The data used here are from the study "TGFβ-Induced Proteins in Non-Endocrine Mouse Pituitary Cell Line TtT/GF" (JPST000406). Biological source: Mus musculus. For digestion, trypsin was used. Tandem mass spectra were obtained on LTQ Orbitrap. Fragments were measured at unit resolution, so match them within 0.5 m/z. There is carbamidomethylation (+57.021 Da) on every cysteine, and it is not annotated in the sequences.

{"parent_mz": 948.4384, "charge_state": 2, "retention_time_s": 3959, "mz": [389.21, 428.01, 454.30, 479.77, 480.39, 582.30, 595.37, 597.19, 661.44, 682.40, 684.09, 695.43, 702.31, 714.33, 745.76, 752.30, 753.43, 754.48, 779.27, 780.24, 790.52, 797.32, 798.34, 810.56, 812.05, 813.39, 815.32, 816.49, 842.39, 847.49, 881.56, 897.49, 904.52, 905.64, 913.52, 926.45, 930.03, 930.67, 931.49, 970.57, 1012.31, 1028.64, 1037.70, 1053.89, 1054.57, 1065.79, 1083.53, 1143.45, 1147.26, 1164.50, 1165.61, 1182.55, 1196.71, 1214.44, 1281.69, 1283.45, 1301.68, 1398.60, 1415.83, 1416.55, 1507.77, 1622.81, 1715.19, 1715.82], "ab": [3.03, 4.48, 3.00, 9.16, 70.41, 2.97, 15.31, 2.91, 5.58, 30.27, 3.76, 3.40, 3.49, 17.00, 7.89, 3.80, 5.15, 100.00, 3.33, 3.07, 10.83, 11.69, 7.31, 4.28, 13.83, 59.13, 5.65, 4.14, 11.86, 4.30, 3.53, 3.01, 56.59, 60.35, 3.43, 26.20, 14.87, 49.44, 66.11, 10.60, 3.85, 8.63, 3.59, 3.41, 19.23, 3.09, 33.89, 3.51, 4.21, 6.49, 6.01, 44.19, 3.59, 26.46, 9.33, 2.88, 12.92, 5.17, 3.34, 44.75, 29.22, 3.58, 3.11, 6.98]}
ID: AMADPEVQQIMSDPAMR[Label:13C(6)]
Confidence in the match: very strong, 99%
Lower-ranked matches: none
Mods: a heavy SILAC label on R17; Monoisotopic mass: 1894.8683 Da; Error: -3.2 ppm; Share of listed intensity explained: 60%; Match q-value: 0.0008; Source protein: Stress-induced-phosphoprotein 1 (Stip1, Q60864)
Labelled peaks: b4+ 389.21; y4+ 480.39; y5+ 595.37; b6-H2O+ 597.19; y6+ 682.40; b7+ 714.33; y13++ 754.48; y14++ 812.05; y7+ 813.39; b8+ 842.39; y15++ 847.49; y8+ 926.45; b9+ 970.57; y9+ 1054.57; b10+ 1083.53; y10-H2O+ 1164.50; y10+ 1182.55; b11-H2O+ 1196.71; b11+ 1214.44; y11+ 1281.69; b12+ 1301.68; b13-H2O+ 1398.60; b13+ 1416.55; y13+ 1507.77; y14+ 1622.81; b16+ 1715.82